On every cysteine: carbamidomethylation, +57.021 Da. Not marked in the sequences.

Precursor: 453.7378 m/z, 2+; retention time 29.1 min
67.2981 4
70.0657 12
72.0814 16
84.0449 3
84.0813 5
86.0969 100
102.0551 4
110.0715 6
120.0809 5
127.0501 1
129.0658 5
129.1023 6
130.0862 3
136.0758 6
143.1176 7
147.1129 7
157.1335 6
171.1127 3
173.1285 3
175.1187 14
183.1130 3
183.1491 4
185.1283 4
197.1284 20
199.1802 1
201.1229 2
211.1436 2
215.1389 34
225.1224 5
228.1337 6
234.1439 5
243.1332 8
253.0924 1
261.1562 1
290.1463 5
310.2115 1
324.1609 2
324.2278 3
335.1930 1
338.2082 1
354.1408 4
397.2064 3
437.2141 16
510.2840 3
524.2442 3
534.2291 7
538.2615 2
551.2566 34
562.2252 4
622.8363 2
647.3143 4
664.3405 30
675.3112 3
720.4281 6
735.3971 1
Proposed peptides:
* EILNFDR (99%)
Formula: C40H63N11O13 | Theoretical neutral mass: 905.4607 Da | Error: +0.4 ppm | Share of listed intensity explained: 62% | Bonds covered: 5 of 6 | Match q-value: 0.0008 | Protein match: UDP-glucose:glycoprotein glucosyltransferase (NEZAVI_LOCUS8455, A0A9P0HBH6) | Stretches of unproven order: E1-I2
Peak identities:
67.2981 4 "n/a"
70.0657 12 "n/a"
72.0814 16 "n/a"
84.0449 3 "imm(E-H2O)"
84.0813 5 "n/a"
86.0969 100 "imm(L/I)"
102.0551 4 "a1"
110.0715 6 "n/a"
120.0809 5 "imm(F)"
127.0501 1 "n/a"
129.0658 5 "n/a"
129.1023 6 "n/a"
130.0862 3 "n/a"
136.0758 6 "n/a"
143.1176 7 "n/a"
147.1129 7 "n/a"
157.1335 6 "n/a"
171.1127 3 "n/a"
173.1285 3 "n/a"
175.1187 14 "y1"
183.1130 3 "n/a"
183.1491 4 "n/a"
185.1283 4 "n/a"
197.1284 20 "n/a"
199.1802 1 "n/a"
201.1229 2 "n/a"
211.1436 2 "n/a"
215.1389 34 "a2"
225.1224 5 "b2-H2O"
228.1337 6 "int. LN"
234.1439 5 "n/a"
243.1332 8 "b2"
253.0924 1 "n/a"
261.1562 1 "n/a"
290.1463 5 "y2"
310.2115 1 "n/a"
324.1609 2 "y5-NH3++"
324.2278 3 "n/a"
335.1930 1 "n/a"
338.2082 1 "b3-H2O"
354.1408 4 "n/a"
397.2064 3 "n/a"
437.2141 16 "y3"
510.2840 3 "n/a"
524.2442 3 "n/a"
534.2291 7 "y4-NH3"
538.2615 2 "n/a"
551.2566 34 "y4"
562.2252 4 "n/a"
622.8363 2 "n/a"
647.3143 4 "y5-NH3"
664.3405 30 "y5"
675.3112 3 "n/a"
720.4281 6 "n/a"
735.3971 1 "n/a"

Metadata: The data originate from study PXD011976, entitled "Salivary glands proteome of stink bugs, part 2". The biological material was derived from Nezara viridula. Sample conditions: material: salivary glands; sex and stage: mature female; extract: soluble protein extract, trypsin digest. Proteins were subjected to digestion with trypsin. Data were collected on Q Exactive Plus.